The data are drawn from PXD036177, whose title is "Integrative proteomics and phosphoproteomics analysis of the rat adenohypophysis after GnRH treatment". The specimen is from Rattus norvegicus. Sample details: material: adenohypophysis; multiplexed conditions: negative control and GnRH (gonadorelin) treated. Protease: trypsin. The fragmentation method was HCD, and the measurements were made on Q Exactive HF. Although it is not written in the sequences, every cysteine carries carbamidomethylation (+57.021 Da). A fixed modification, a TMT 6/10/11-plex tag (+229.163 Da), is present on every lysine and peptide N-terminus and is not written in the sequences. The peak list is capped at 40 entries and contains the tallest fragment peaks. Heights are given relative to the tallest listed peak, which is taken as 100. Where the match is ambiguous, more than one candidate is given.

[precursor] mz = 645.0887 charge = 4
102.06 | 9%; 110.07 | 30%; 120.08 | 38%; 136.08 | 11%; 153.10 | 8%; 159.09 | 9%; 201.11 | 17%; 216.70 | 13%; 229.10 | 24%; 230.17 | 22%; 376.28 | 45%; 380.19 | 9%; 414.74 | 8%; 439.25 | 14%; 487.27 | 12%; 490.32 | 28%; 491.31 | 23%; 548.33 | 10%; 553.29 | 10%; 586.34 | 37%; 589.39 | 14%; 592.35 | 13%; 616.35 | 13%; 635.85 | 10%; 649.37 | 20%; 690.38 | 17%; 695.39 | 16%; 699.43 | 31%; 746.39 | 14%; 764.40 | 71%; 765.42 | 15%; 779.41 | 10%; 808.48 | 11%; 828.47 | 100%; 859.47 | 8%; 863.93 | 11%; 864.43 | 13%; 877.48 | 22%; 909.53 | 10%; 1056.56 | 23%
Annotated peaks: 616.35 [y5]; 764.40 [y21+++]; 690.38 [b5]; 102.06 [immonium E]; 110.07 [immonium H]; 120.08 [immonium F]; 230.17 [tag ion]
Potential peptides: {"GAFGQLLADHGHSQALEALQER": "weak, 60%", "DLGLSESGEDVNAAILDESGK": "very weak, 15%"}
More than one sequence is compatible with the scan.